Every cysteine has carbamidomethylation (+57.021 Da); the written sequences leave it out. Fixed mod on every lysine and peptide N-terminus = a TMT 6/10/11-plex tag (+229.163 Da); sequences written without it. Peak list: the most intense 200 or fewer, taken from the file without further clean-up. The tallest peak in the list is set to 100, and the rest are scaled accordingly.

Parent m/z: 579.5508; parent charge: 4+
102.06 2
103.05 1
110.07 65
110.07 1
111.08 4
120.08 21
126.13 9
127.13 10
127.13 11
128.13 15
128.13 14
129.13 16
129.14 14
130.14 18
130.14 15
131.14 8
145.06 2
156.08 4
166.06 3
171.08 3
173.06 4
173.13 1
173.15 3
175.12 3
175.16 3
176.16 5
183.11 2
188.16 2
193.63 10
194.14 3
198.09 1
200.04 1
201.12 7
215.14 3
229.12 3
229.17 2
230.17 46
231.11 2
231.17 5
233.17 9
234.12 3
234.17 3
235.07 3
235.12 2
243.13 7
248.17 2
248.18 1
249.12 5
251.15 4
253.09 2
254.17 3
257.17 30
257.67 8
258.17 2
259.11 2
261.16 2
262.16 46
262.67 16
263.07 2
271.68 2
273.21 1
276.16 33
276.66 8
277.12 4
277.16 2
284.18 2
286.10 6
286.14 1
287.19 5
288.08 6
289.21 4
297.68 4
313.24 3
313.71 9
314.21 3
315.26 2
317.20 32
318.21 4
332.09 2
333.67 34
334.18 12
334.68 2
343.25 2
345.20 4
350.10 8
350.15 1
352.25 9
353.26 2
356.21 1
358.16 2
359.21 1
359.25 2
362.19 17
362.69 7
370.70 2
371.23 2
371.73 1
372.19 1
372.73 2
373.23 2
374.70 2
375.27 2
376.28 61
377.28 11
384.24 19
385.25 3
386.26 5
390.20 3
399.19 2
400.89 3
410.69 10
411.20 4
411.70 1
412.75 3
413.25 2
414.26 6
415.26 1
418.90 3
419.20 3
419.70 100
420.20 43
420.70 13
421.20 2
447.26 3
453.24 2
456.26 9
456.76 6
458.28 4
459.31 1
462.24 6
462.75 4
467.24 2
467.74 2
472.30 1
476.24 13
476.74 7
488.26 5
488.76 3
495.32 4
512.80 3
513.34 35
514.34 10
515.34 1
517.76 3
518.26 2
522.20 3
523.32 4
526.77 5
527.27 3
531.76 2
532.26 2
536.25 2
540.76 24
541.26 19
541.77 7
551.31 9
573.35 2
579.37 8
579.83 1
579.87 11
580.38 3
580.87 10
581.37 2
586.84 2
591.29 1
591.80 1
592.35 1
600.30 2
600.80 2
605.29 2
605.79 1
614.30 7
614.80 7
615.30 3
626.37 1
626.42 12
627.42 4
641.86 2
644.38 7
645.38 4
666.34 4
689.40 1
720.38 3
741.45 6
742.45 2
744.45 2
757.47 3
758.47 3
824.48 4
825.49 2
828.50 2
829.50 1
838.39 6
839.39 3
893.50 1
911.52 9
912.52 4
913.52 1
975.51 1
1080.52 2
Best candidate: SPHDGDLEFISM[Oxidation]DLHK - very high, 99%
Elemental formula: C96[13C]8H161N23[15N]2O32S
Matched intensity: 77%
Backbone bonds with an ion: 14 of 15
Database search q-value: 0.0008
Source protein: Serine/threonine-protein kinase VRK3 (Vrk3, Q8K3G5)
Protein positions: 327-342
Species: Mus musculus
Measured neutral mass: 2314.174 Da
Peaks accounted for: 102.06 immonium E, 110.07 immonium H, 111.08 immonium H iso1, 120.08 immonium F, 126.13 tag reporter, 127.13 tag reporter, 127.13 tag reporter, 128.13 tag reporter, 128.13 tag reporter, 129.13 tag reporter, 129.14 tag reporter, 130.14 tag reporter, 130.14 tag reporter, 131.14 tag reporter, 145.06 internal-DG-CO, 173.06 internal-DG, 173.13 internal-IS-CO, 183.11 internal-IS-H2O, 201.12 internal-IS, 215.14 internal-LE-CO, 229.12 internal-DL, 230.17 cleaved tag, 231.17 cleaved tag iso1, 233.17 internal-FI-CO, 234.17 internal-FI-CO iso1, 235.07 internal-SM[Oxidation], 235.12 internal-PH, 243.13 internal-LE, 249.12 internal-EF-CO, 251.15 internal-LH, 253.09 internal-HD, 257.17 y2 2+, 257.67 y2 2+ iso1, 258.17 y2 2+ iso2, 259.11 internal-EF-H2O, 261.16 internal-FI, 263.07 internal-M[Oxidation]D, 276.16 b3 2+, 276.66 b3 2+ iso1, 277.12 internal-EF, 277.16 b3 2+ iso2, 286.14 internal-GDL, 288.08 internal-DGD, 289.21 a1, 313.71 y3 2+, 314.21 y3 2+ iso1, 317.20 b1, 318.21 b1 iso1, 332.09 internal-SM[Oxidation]D-H2O, 333.67 b4 2+, 334.18 b4 2+ iso1, 334.68 b4 2+ iso2, 350.10 internal-SM[Oxidation]D, 350.15 internal-PHD, 358.16 internal-DLE, 359.25 y1-NH3, 362.19 b5 2+, 362.69 b5 2+ iso1, 371.23 y4 2+, 371.73 y4 2+ iso1, 372.19 internal-LEF-H2O, 376.28 y1, 377.28 y1 iso1, 386.26 a2, 390.20 internal-LEF, 410.69 b6-H2O 2+, 411.20 b6-H2O 2+ iso1, 411.70 b6-H2O 2+ iso2, 414.26 b2, 415.26 b2 iso1, 419.70 b6 2+, 420.20 b6 2+ iso1, 420.70 b6 2+ iso2, 421.20 b6 2+ iso3, 456.26 y6-CH4SO 2+, 456.76 y6-CH4SO 2+ iso1, 467.24 b7-H2O 2+, 467.74 b7-H2O 2+ iso1, 476.24 b7 2+, 476.74 b7 2+ iso1, 488.26 y6 2+, 488.76 y6 2+ iso1, 495.32 y2-H2O, 513.34 y2, 514.34 y2 iso1, 515.34 y2 iso2, 522.20 internal-PHDGD, 523.32 a3, 531.76 b8-H2O 2+, 532.26 b8-H2O 2+ iso1, 540.76 b8 2+, 541.26 b8 2+ iso1, 541.77 b8 2+ iso2, 551.31 b3, 605.29 b9-H2O 2+, 605.79 b9-H2O 2+ iso1, 614.30 b9 2+, 614.80 b9 2+ iso1, 615.30 b9 2+ iso2, 626.42 y3, 627.42 y3 iso1, 666.34 b4, 741.45 y4, 742.45 y4 iso1, 824.48 y5-CH4SO, 825.49 y5-CH4SO iso1, 838.39 b6, 839.39 b6 iso1, 911.52 y6-CH4SO, 912.52 y6-CH4SO iso1, 913.52 y6-CH4SO iso2, 975.51 y6, 1080.52 b8

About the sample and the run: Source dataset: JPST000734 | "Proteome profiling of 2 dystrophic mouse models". Species of origin: Mus musculus. Sample conditions: strain: C57BL/6 background; material: tibialis anterior muscle; health: mixed: healthy and Duchenne muscular dystrophy models; time: 16 weeks of age; multiplexed genotypes: wild type, mdx, mdx52 (3 mice each); fraction: IEF fraction 56. The protein sample was treated with trypsin for digestion. These are HCD spectra acquired on Q Exactive.